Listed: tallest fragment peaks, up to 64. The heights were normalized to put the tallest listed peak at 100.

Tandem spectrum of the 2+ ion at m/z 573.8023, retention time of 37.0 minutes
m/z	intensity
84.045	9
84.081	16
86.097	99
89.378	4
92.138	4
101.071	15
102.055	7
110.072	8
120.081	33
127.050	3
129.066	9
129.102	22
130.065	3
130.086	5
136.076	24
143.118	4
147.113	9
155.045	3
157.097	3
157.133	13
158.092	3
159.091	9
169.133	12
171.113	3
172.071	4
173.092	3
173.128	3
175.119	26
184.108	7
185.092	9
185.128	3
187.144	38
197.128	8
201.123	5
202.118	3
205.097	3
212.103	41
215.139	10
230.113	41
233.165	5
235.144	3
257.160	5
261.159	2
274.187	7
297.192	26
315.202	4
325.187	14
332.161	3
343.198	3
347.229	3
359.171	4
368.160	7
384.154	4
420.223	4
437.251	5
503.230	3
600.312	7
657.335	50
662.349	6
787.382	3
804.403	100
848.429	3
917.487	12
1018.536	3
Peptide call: GATIFGYYVR, probability 0.99
Modified residues: none
Theoretical neutral mass: 1145.5869 Da
Mass error: +2.7 ppm
Share of listed intensity explained: 73%
Backbone bonds with an ion: 8 of 9
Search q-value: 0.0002
Protein: Glucose-1-phosphate thymidylyltransferase (rfbA, C7G9J9)
Position in protein: 132-141
Taxon: Roseburia intestinalis
Precursor neutral mass: 1145.590 Da
Order not fixed by the main ion series: G1-A2
Fragment assignments: 86.10 = immonium L/I, 101.07 = a2+, 120.08 = immonium F, 129.07 = b2+, 136.08 = immonium Y, 158.09 = y1-NH3+, 173.09 = internal-AT, 175.12 = y1+, 187.14 = internal-TI-CO, 197.13 = internal-TI-H2O, 202.12 = a3+, 205.10 = internal-FG, 212.10 = b3-H2O+, 215.14 = internal-TI, 230.11 = b3+, 233.17 = internal-IF-CO, 257.16 = y2-NH3+, 261.16 = internal-IF, 274.19 = y2+, 315.20 = a4+, 325.19 = b4-H2O+, 343.20 = b4+, 368.16 = internal-FGY, 384.15 = internal-GYY, 420.22 = y3-NH3+, 437.25 = y3+, 600.31 = y4+, 657.34 = y5+, 787.38 = y6-NH3+, 804.40 = y6+, 917.49 = y7+, 1018.54 = y8+

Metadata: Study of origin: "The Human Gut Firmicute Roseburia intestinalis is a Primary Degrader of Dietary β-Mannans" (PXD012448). This one is from Roseburia intestinalis L1-82. Sample details: strain: L1-82; genome: PRJNA30005; medium: YCFA with 0.5% acetylated galactoglucomannan; time: mid-exponential phase. Enzymatic digestion was performed using trypsin. Recorded with HCD fragmentation (instrument: Q Exactive).